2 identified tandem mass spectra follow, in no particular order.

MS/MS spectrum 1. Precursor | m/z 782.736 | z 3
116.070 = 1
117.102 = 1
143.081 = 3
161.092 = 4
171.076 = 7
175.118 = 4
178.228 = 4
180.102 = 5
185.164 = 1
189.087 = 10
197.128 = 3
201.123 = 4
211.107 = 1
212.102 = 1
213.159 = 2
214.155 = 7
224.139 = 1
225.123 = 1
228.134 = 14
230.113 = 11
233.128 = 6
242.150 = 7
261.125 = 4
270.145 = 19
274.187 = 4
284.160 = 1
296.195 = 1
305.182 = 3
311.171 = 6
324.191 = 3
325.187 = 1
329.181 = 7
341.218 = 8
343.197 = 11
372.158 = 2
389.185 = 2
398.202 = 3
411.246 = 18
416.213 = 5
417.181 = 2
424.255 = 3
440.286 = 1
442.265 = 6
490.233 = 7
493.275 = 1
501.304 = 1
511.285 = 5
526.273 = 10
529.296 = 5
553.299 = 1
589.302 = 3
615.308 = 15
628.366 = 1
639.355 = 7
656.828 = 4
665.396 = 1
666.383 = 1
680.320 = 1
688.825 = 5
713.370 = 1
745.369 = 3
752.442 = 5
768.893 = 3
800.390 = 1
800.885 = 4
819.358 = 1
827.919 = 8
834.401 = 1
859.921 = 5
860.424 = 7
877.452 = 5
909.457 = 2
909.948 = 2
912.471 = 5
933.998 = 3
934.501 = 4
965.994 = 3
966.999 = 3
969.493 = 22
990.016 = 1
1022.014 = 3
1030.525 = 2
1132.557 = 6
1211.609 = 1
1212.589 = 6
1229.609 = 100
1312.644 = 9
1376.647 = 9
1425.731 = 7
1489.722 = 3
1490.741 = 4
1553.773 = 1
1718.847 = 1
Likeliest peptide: STVQLVTQLM(+15.99)PYGC(+57.02)LLDHVR
Reliability: confident
Mods: oxidation on M10 and carbamidomethylation on C14
Elemental formula: C102H168N28O31S2
Termini: one end was not made by the enzyme
Fragment annotation:
y1+ 175.12
y2+ 274.19
y3+ 411.25
y4+ 526.27
y5+ 639.36
y6+ 752.44
y7+ 912.47
y8+ 969.49
y9+ 1132.56
y10+ 1229.61
y10++ 615.31
y11+ 1376.65
y11++ 688.83
y12+ 1489.72
y12++ 745.37
y14+ 1718.85
y14++ 859.92
y15++ 909.46
y16++ 965.99
b2+ 189.09
b4+ 416.21
b5+ 529.30
b6+ 628.37
y10-H2O+ 1211.61
y10-NH3+ 1212.59
y11-CH4SO+ 1312.64
y11-CH4SO++ 656.83
y11-NH3++ 680.32
y12-CH4SO+ 1425.73
y12-CH4SO++ 713.37
y13-H2O++ 800.39
y13-NH3++ 800.89
y14-CH4SO++ 827.92
y15-CH4SO++ 877.45
y16-CH4SO++ 934.00
b2-H2O+ 171.08
b3-H2O+ 270.15
b4-H2O+ 398.20
b5-H2O+ 511.29
a2+ 161.09
a5+ 501.30
int(LV-CO) 185.16
int(TV) 201.12
int(TQ-H2O) 212.10
int(LV) 213.16
int(QL-CO) 214.16
int(VQ) 228.13
int(TQ) 230.11
int(QL) 242.15
int(LM(+15.99)) 261.13
int(TVQ-H2O) 311.17
int(TQL-H2O) 325.19
int(TVQ) 329.18
int(VQL) 341.22
int(TQL) 343.20
int(QLM(+15.99)) 389.19
int(VQLV) 440.29
int(TVQL) 442.27
int(TQLM(+15.99)) 490.23
y14++ M+1 860.42
y16-CH4SO++ M+1 934.50

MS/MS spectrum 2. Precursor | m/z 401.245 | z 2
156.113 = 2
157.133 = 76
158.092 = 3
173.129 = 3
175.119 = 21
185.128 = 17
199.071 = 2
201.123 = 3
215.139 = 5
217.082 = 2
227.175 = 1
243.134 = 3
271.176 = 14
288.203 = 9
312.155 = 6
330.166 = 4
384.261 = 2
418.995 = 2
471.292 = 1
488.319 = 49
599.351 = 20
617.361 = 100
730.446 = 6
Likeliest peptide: ALESILR
Reliability: confident
Mods: none
Elemental formula: C35H64N10O11
Termini: one end was not made by the enzyme
Fragment annotation:
y1+ 175.12
y2+ 288.20
y4+ 488.32
y5+ 617.36
y6+ 730.45
b2+ 185.13
y1-NH3+ 158.09
y2-NH3+ 271.18
y3-NH3+ 384.26
y4-NH3+ 471.29
y5-H2O+ 599.35
a2+ 157.13
int(SI-CO) 173.13
int(ES-H2O) 199.07
int(SI) 201.12
int(LE-CO) 215.14
int(ES) 217.08
int(IL) 227.18
int(LE) 243.13
int(LES-H2O) 312.16
int(LES) 330.17

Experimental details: The sample was obtained from Homo sapiens. Sample details: material: ErbB2 immunoprecipitate, gel band. Enzyme: trypsin. These are HCD spectra acquired on Orbitrap Fusion.